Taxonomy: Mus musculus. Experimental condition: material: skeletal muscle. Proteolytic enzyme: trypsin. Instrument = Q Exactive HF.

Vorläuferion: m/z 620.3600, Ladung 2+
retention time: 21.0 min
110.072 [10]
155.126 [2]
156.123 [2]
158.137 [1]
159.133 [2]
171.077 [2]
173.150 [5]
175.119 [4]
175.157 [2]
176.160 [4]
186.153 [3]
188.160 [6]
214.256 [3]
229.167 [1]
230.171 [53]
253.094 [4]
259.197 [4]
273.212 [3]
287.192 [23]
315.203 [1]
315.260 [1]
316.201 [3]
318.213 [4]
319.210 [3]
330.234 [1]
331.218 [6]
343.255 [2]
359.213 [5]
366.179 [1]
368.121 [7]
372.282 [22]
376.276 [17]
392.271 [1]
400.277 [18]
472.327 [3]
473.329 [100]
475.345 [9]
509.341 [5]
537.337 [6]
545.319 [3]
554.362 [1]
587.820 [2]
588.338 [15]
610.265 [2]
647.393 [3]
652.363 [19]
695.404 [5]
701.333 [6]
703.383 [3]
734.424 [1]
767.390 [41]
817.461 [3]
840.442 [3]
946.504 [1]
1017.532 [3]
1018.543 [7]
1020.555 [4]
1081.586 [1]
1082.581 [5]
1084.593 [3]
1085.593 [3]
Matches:
1. [+229.1629]-GIHDDPK[+229.1629] - 99%
Molecular formula: C49[13C]8H92N12[15N]2O16
Precursor error: +2.4 ppm
Intensity explained: 69%
Bond coverage: 6 of 6
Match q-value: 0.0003
Source protein: Nebulin (Neb, A0A571BF58)
Protein's organism: Mus musculus
Measured neutral mass: 1238.705 Da
Assigned peaks: 110.072: Imm-H; 230.171: intact tag; 253.094: int(HD); 259.197: a(1); 287.192: b(1); 366.179: int(IHD); 368.121: int(HDD); 372.282: a(2); 376.276: y(1); 400.277: b(2); 473.329: y(2); 509.341: a(3); 537.337: b(3); 652.363: b(4); 703.383: y(4); 767.390: b(5); 840.442: y(5)